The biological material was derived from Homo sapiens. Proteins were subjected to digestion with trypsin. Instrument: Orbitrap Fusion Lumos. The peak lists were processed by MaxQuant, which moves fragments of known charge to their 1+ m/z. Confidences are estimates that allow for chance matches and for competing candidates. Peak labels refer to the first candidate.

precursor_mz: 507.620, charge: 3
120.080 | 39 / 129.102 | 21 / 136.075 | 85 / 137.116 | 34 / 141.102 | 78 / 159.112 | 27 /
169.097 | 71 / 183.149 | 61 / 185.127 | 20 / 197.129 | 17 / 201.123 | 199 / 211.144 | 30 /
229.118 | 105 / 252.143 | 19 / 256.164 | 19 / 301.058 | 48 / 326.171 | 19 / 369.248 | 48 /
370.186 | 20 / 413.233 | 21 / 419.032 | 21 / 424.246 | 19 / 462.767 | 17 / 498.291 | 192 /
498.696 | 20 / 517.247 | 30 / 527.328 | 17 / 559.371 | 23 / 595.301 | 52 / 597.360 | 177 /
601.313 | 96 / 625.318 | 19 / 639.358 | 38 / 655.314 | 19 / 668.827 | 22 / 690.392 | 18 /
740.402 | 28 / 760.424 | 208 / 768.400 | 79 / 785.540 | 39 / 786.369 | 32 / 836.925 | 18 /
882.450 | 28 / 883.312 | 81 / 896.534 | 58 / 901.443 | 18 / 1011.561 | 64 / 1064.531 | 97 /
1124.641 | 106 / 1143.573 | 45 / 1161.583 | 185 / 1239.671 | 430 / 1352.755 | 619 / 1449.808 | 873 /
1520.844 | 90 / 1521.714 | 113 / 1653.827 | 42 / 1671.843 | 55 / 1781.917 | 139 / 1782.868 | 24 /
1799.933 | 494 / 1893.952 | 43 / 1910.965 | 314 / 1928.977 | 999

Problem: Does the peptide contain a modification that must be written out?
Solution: Yes, it is modified: a heavy SILAC label on K7 and a heavy SILAC label on R13.

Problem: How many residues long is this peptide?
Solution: Length: 13 residues.

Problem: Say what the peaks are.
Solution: imm. Y at 136.075 | a2 at 141.102 | b2 at 169.097 | internal PL-28 at 183.149 | y1 at 185.127 | internal LD-28 at 201.123 | internal PL at 211.144 | internal LD at 229.118 | internal DK[Label:13C(6)15N(2)] at 252.143 | y2 at 256.164 | internal PLD at 326.171 | y3 at 369.248 | internal VEIA at 413.233 | y4 at 498.291 | y5 at 597.360 | b6 at 625.318 | internal PLDLDK[Label:13C(6)15N(2)] at 690.392 | y6 at 760.424 | y7 at 896.534 | y8 at 1011.561 | y9 at 1124.641 | y10 at 1239.671 | y11 at 1352.755 | y12 at 1449.808 | prec at 1520.844

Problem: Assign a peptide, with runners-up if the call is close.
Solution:
#1 APLDLDK[Label:13C(6)15N(2)]YVEIAR[Label:13C(6)15N(4)] (confidence 0.99)

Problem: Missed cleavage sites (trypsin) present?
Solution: There are none.

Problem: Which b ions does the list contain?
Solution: b2 and b6.

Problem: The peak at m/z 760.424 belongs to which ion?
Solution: The m/z 760.424 peak is y6, meaning the last 6 residues (YVEIAR), charge 1+.